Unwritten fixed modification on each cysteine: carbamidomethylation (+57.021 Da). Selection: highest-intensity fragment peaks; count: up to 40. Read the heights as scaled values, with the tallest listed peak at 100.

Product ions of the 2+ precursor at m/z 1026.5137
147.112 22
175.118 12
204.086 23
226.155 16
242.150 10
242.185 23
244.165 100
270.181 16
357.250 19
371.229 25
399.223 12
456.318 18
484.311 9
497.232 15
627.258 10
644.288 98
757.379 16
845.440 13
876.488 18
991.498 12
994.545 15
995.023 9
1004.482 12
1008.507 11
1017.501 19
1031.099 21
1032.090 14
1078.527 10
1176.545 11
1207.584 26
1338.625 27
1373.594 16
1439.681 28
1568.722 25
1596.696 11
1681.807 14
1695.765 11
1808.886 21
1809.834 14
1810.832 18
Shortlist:
#1 LKEIETM(+15.99)EADGTFDVLPK, 99%
Molecular formula: C90H146N20O32S | Monoisotopic mass: 2051.0133 Da | Bonds covered: 11 of 17 | Neutral mass: 2051.013 Da | Stretches of unproven order: L1-K2, M7-A9, G11-D14
Assignments:
147.112 22 y1
175.118 12 ?
204.086 23 ?
226.155 16 y2-18
242.150 10 ?
242.185 23 b2
244.165 100 y2
270.181 16 ?
357.250 19 y3
371.229 25 b3
399.223 12 ?
456.318 18 y4
484.311 9 b4
497.232 15 ?
627.258 10 ?
644.288 98 ?
757.379 16 ?
845.440 13 ?
876.488 18 y8
991.498 12 y9
994.545 15 ?
995.023 9 ?
1004.482 12 ?
1008.507 11 ?
1017.501 19 precursor-18^2
1031.099 21 ?
1032.090 14 ?
1078.527 10 ?
1176.545 11 b10
1207.584 26 ?
1338.625 27 y12
1373.594 16 ?
1439.681 28 y13
1568.722 25 y14
1596.696 11 b14
1681.807 14 y15
1695.765 11 b15
1808.886 21 b16
1809.834 14 ?
1810.832 18 y16

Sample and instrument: The digesting enzyme was trypsin.